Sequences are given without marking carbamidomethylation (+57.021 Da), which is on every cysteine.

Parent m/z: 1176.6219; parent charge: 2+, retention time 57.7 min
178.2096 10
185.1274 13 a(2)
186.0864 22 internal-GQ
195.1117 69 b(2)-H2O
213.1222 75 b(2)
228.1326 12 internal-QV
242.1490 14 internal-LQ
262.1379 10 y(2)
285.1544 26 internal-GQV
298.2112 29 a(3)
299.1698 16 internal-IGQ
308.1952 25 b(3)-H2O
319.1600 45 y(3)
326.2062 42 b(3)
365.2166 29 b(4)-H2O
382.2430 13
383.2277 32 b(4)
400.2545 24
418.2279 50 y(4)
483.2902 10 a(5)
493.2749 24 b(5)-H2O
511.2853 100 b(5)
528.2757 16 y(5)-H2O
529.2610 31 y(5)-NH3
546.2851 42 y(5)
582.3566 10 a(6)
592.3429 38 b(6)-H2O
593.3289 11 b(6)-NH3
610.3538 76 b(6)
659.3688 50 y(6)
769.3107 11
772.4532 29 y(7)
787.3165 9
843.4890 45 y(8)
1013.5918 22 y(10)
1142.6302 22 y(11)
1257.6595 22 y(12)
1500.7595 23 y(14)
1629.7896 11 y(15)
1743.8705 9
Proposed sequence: [Acetyl]-LGIGQVIEGWDEGIALLQVGDK
Conf.: high
Other possibilities: none
Molecular formula: C106H170N26O34
Monoisotopic mass: 2351.2373 Da
Matched intensity: 93%
Bond coverage: 17 of 21
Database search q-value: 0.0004
Order not shown by the fragments: L1-G2, G9-W10, G13-I14, D21-K22

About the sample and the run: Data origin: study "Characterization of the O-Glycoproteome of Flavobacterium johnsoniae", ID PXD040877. The sample analysed here came from Flavobacterium johnsoniae UW101. Experimental condition: strain: UW101; material: soluble fraction; extract: SDS-PAGE gel bands, trypsin digest. Protease for the digest: trypsin. The data come from Orbitrap Fusion Lumos.